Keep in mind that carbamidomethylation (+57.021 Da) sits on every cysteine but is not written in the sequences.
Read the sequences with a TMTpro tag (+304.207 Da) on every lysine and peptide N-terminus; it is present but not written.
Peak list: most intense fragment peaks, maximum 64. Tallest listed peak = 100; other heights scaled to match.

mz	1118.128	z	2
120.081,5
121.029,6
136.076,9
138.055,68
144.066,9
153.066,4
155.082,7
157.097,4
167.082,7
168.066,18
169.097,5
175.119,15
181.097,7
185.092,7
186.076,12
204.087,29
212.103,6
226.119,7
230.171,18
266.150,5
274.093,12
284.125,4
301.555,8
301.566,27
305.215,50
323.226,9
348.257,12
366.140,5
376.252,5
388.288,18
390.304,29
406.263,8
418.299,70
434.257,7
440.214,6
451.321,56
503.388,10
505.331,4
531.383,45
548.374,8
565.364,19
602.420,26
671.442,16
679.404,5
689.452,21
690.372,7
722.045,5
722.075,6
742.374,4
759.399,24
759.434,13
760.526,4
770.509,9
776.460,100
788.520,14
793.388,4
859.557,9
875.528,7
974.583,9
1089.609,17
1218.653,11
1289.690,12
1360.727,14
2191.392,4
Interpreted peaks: {"y1 +K": 451.321, "y2 +N": 565.364, "y3 +N": 679.404, "y4 +P": 776.460, "y5 +V": 875.528, "b1 +L": 418.299, "b2 +I": 531.383, "b3 +A": 602.420, "b4 +S": 689.452, "b5 +V": 788.520, "b6 +A": 859.557, "b7 +D": 974.583, "b8 +D": 1089.609, "b9 +E": 1218.653, "b10 +A": 1289.690, "b11 +A": 1360.727, "y4-NH3": 759.434, "b4-H2O": 671.442, "b5-H2O": 770.509, "a1": 390.304, "a2": 503.388, "a5": 760.526, "int(PN)": 212.103, "whole tag": 305.215}
Best hit: LIASVADDEAAVPNNK (very high)
Monoisotopic mass: 2234.2404 Da
Share of listed intensity explained: 57%
Backbone bonds with an ion: 15 of 15
Protein: L-lactate dehydrogenase B chain (Ldhb, P16125)
Protein positions: 8-23
Species: Mus musculus

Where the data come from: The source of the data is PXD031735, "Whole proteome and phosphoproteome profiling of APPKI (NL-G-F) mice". Sample species: Mus musculus. Digested with trypsin. The instrument in this experiment was Q Exactive HF; ions were fragmented by HCD.